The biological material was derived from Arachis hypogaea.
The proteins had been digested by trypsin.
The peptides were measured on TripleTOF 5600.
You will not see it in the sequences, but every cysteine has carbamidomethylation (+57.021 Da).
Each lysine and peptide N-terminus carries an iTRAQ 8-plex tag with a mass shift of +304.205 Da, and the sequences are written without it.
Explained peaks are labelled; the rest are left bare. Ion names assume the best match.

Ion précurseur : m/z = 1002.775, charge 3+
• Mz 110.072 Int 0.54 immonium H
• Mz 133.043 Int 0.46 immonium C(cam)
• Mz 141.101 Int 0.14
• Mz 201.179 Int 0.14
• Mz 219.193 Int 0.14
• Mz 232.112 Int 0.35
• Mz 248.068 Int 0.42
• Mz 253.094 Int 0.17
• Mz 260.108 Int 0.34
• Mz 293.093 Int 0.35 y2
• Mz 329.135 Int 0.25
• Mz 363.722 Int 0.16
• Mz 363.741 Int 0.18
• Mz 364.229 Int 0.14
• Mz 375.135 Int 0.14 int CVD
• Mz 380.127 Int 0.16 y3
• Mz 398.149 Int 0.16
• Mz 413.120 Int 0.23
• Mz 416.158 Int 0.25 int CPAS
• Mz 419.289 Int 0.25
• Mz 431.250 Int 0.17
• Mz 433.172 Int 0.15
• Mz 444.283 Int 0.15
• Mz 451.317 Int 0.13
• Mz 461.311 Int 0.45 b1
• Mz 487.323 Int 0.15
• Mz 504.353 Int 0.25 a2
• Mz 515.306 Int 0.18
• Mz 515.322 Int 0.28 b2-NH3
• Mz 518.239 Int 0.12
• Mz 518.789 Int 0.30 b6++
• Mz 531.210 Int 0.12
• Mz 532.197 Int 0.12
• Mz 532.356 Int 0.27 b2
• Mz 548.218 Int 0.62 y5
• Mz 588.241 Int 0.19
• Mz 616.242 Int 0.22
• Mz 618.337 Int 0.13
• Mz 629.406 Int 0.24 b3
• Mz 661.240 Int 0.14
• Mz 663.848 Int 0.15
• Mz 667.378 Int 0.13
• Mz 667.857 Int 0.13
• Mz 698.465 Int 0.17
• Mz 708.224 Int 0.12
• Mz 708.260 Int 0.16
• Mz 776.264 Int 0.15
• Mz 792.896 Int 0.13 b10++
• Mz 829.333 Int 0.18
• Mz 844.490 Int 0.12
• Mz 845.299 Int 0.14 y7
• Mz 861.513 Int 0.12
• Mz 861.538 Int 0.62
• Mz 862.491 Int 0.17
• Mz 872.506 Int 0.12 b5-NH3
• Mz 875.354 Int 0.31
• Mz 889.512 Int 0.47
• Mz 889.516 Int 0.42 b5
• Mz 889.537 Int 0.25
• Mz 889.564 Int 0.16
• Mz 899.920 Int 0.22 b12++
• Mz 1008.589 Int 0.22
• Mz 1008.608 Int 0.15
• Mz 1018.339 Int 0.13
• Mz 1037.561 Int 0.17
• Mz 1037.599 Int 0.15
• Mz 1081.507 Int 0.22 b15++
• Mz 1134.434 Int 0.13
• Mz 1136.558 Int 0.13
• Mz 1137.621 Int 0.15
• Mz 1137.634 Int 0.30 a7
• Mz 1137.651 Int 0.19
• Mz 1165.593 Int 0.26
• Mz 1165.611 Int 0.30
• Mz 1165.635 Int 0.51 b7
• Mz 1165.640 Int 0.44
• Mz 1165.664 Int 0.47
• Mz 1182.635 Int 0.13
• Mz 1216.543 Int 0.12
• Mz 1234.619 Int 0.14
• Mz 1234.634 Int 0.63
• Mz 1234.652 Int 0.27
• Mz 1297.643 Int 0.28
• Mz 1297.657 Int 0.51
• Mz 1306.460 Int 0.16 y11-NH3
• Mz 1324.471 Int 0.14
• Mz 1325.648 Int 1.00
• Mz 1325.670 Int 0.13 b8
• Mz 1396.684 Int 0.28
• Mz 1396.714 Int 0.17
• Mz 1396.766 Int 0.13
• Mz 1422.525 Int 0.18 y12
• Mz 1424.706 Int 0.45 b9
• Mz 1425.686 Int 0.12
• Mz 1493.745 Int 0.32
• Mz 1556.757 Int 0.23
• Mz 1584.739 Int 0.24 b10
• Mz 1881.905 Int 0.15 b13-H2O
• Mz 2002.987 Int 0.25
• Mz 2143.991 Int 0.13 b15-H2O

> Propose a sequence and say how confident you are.
RAPPYFECVCVDTFDHCPASCN
Estimated confidence: confident
Other candidates: nothing close